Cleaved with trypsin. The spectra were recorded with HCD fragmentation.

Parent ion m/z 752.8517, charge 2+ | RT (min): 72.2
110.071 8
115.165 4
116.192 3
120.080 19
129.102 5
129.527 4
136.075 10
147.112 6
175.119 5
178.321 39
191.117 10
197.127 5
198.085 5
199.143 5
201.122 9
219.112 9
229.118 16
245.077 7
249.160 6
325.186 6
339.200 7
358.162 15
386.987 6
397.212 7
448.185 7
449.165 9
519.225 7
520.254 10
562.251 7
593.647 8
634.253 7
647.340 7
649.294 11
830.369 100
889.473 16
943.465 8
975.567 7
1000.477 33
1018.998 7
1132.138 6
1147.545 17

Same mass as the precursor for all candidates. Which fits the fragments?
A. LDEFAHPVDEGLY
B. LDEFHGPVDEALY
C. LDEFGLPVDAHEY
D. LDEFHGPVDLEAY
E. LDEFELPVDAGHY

Candidate C: LDEFGLPVDAHEY.

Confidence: 0.99
Peaks accounted for: [(110.071, "imm H"), (120.080, "imm F"), (136.075, "imm Y"), (197.127, "PV internal"), (201.122, "a2"), (229.118, "b2"), (245.077, "DE internal"), (358.162, "b3"), (448.185, "y3"), (449.165, "DEFG internal"), (519.225, "y4"), (520.254, "PVDAH internal"), (562.251, "b5"), (634.253, "y5"), (649.294, "PVDAHE internal"), (830.369, "y7"), (943.465, "y8"), (1000.477, "y9"), (1147.545, "y10")]